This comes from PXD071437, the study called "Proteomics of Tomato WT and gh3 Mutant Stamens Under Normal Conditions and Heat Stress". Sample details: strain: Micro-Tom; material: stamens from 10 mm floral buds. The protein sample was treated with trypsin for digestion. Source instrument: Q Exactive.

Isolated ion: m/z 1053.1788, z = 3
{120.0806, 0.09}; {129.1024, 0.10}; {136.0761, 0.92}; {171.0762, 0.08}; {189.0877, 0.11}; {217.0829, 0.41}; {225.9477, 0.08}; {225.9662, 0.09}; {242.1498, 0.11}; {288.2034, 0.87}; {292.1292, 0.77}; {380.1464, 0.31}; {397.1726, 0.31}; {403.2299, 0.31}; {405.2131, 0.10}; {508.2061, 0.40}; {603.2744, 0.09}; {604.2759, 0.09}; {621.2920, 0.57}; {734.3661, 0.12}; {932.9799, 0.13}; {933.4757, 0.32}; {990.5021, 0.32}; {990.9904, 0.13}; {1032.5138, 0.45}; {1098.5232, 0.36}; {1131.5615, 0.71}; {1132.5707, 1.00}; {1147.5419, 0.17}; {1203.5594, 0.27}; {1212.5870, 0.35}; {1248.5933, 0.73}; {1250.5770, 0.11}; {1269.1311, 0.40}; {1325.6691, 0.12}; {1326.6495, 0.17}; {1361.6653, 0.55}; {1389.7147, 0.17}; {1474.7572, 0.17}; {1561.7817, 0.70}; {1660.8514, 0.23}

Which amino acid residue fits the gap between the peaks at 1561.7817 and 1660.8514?
A gap of 99.0697 fits valine (V), residue mass 99.0684.

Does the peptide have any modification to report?
None.

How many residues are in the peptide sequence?
28 residues long.

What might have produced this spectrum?
TDYQLIDISEDGFVSLLTDNGNTKDDLR, high

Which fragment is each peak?
288.2034 = y2+ | 403.2299 = y3+ | 1032.5138 = y9+ | 1147.5419 = y10+ | 1248.5933 = y11+ | 1361.6653 = y12+ | 1474.7572 = y13+ | 1561.7817 = y14+ | 1660.8514 = y15+ | 932.9799 = y17++ | 990.5021 = y18++ | 1098.5232 = y20++ | 1212.5870 = y22++ | 1269.1311 = y23++ | 1325.6691 = y24++ | 1389.7147 = y25++ | 217.0829 = b2+ | 380.1464 = b3+ | 508.2061 = b4+ | 621.2920 = b5+ | 734.3661 = b6+ | 1203.5594 = y22-H2O++ | 603.2744 = b5-H2O+ | 189.0877 = a2+ | 242.1498 = internal-QL | 292.1292 = internal-YQ | 405.2131 = internal-YQL | 120.0806 = immonium F | 136.0761 = immonium Y

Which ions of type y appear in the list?
y2, y3, y9, y10, y11, y12, y13, y14, y15, y17, y18, y20, y22, y23, y24 and y25.

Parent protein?
Eukaryotic translation initiation factor 5A-3 (Q9AXQ4), residues 89 to 116 (other genes whose proteins hold it: 1).

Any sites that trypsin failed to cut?
1 skipped, after K24.

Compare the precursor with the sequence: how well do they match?
Theory gives m/z 1053.1772; the error is then +1.5 ppm.